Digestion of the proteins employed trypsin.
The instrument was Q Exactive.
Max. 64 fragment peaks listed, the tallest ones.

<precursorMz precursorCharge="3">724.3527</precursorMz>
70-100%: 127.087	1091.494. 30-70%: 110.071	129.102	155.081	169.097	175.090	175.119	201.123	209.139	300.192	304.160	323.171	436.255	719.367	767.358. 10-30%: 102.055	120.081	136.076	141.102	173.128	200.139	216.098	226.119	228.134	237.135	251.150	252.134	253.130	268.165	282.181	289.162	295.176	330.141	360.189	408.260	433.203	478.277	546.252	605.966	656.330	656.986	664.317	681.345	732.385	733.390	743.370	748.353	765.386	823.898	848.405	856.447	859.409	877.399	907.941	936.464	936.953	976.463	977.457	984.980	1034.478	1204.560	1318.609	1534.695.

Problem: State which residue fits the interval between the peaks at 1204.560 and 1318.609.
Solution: Gap of 114.049 observed, consistent with residue mass 114.043 for asparagine (N).

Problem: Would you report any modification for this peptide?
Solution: Nope.

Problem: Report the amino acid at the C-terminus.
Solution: Arginine (R).

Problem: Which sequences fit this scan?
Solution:
1. AMPGPAISQNIGGEEGTKEER (confidence 99%)

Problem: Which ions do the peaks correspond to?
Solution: 102.055 [immonium E], 175.090 [a2], 175.119 [y1], 226.119 [internal GPA], 228.134 [internal IGG], 252.134 [internal PGP], 282.181 [internal PAI], 304.160 [y2], 323.171 [internal PGPA], 330.141 [internal SQN], 360.189 [y6(2+)], 433.203 [y3], 436.255 [internal PGPAI], 546.252 [y10(2+)], 656.986 [y19(3+)], 719.367 [y6], 767.358 [y14(2+)], 823.898 [y15(2+)], 848.405 [y7], 859.409 [y16(2+)], 907.941 [y17(2+)], 936.464 [y18(2+)], 976.463 [y19-NH3(2+)], 977.457 [y8], 984.980 [y19(2+)], 1034.478 [y9], 1091.494 [y10], 1204.560 [y11], 1318.609 [y12]